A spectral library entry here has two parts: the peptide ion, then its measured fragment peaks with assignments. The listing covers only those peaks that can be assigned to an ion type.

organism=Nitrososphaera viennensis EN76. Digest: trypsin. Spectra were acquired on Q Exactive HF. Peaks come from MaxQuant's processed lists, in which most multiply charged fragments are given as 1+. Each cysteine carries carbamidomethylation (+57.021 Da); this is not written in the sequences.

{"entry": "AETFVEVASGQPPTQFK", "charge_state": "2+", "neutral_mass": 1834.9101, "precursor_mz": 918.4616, "peak_list": [[717.392, 100.0, "y(6)+"], [1060.544, 24.5, "y(10)+"], [1288.647, 18.0, "y(12)+"], [989.503, 17.3, "y(9)+"], [902.472, 15.4, "y(8)+"], [1159.602, 12.5, "y(11)+"], [677.312, 10.6, "b(6)+"], [302.134, 7.8, "b(3)+"], [284.124, 6.8, "b(3)-H2O+"], [431.192, 6.7, "b(4)-H2O+"], [659.301, 5.9, "b(6)-H2O+"], [449.202, 5.7, "b(4)+"], [620.337, 5.5, "y(5)+"], [548.268, 5.1, "b(5)+"], [294.181, 4.7, "y(2)+"], [477.233, 4.7, "internal-ETFV"], [201.087, 4.5, "b(2)+"], [828.419, 4.2, "y(7)-NH3+"], [699.383, 3.9, "y(6)-H2O+"], [1387.707, 3.8, "y(13)+"], [249.123, 3.6, "internal-TF"], [229.118, 3.6, "internal-VE"], [296.161, 3.2, "internal-PPT"]]}
Estimated probability: 0.99

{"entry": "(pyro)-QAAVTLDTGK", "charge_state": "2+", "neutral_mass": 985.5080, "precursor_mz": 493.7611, "peak_list": [[86.097, 100.0, "imm(L/I)"], [634.340, 82.0, "y(6)+"], [72.081, 77.1, "imm(V)"], [115.087, 29.1, "internal-AA-CO"], [143.081, 24.4, "internal-AA"], [533.293, 20.1, "y(5)+"], [420.209, 19.9, "y(4)+"], [305.182, 19.9, "y(3)+"], [129.102, 16.8, "y(1)-H2O+"], [229.118, 15.2, "internal-LD"], [147.113, 11.9, "y(1)+"], [201.123, 10.6, "internal-VT"], [84.081, 8.5, "imm(K-NH3)"], [204.134, 8.4, "y(2)+"], [226.118, 6.3, "a(3)+"], [454.229, 5.8, "b(5)+"], [436.219, 5.2, "b(5)-H2O+"], [215.139, 4.8, "internal-TL"]]}
Estimated probability: 0.99

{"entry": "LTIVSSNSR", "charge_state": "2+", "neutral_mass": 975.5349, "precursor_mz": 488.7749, "peak_list": [[72.081, 100.0, "imm(V)"], [86.097, 59.9, "imm(L/I)"], [649.326, 42.8, "y(6)+"], [550.258, 41.0, "y(5)+"], [762.410, 28.5, "y(7)+"], [187.144, 20.6, "a(2)+"], [215.139, 14.7, "b(2)+"], [159.113, 12.4, "internal-VS-CO"], [310.212, 12.2, "b(3)-H2O+"], [197.128, 11.4, "b(2)-H2O+"], [187.108, 7.8, "internal-VS"], [175.119, 6.3, "y(1)+"], [463.225, 6.1, "y(4)+"]]}
Estimated probability: 0.99

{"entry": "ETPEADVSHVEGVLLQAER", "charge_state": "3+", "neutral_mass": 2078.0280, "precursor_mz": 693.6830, "peak_list": [[1848.943, 100.0, "y(17)+"], [1014.558, 50.5, "y(9)+"], [1622.851, 40.4, "y(15)+"], [885.515, 26.2, "y(8)+"], [729.424, 22.2, "y(6)+"], [1751.893, 22.0, "y(16)+"], [227.103, 17.5, "internal-PE"], [1113.628, 17.4, "y(10)+"], [1337.714, 17.4, "y(12)+"], [616.342, 16.3, "y(5)+"], [503.257, 15.1, "y(4)+"], [1250.680, 14.1, "y(11)+"], [203.103, 12.7, "a(2)+"], [199.108, 11.0, "internal-TP"], [1551.814, 10.0, "y(14)+"], [413.167, 9.5, "internal-PEAD"], [1436.784, 7.8, "y(13)+"], [175.119, 6.9, "y(1)+"], [213.087, 5.6, "b(2)-H2O+"], [298.140, 5.4, "internal-PEA"], [867.448, 5.4, "y(16)-H2O++"], [1830.930, 5.3, "y(17)-H2O+"], [231.097, 4.8, "b(2)+"]]}
Estimated probability: 0.99

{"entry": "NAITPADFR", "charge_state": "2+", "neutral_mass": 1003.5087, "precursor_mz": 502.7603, "peak_list": [[605.304, 100.0, "y(5)+"], [322.187, 80.8, "y(2)+"], [86.097, 80.1, "imm(L/I)"], [706.350, 79.1, "y(6)+"], [158.092, 62.0, "a(2)+"], [186.087, 60.6, "b(2)+"], [819.435, 54.9, "y(7)+"], [299.171, 38.2, "b(3)+"], [70.066, 22.9, "imm(P)"], [120.081, 22.0, "imm(F)"], [88.040, 18.8, "imm(D)"], [175.119, 15.7, "y(1)+"]]}
Estimated probability: 0.99